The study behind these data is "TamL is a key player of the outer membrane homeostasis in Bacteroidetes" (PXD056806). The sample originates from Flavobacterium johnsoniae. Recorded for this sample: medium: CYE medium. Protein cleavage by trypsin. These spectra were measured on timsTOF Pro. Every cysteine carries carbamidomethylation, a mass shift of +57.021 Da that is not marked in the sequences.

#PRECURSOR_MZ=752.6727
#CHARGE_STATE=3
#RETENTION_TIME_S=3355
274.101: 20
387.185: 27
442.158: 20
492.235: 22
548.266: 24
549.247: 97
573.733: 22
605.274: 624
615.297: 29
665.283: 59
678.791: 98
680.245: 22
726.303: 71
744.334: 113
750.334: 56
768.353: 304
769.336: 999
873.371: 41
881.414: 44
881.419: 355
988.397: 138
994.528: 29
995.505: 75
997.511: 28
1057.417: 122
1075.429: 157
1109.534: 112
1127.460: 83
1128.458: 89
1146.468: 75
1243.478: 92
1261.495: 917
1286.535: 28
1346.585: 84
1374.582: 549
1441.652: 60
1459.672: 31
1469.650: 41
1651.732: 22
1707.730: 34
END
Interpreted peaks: int(SEG) 274.101 | int(SADL) 387.185 | y_5 548.266 | b_11++ 573.733 | b_13-H2O++ 678.791 | b_7 726.303 | b_14++ 744.334 | y_7-H2O 750.334 | y_7 768.353 | b_8 873.371 | b_9 988.397 | y_9 994.528 | b_10-H2O 1057.417 | b_10 1075.429 | y_10 1109.534 | b_11-H2O 1128.458 | b_11 1146.468 | b_12-H2O 1243.478 | b_12 1261.495 | a_13 1346.585 | b_13 1374.582 | b_14-H2O 1469.650 | b_16 1707.730
Plausible peptides: {"LDHSEGSFDSADLIYGGDTQK with an M+1 precursor": 0.90}
Modified residues: none; Chemical formula: C96H143N25O38; Taxon: Flavobacterium johnsoniae; Precursor neutral mass: 2254.996 Da (M+1 peak)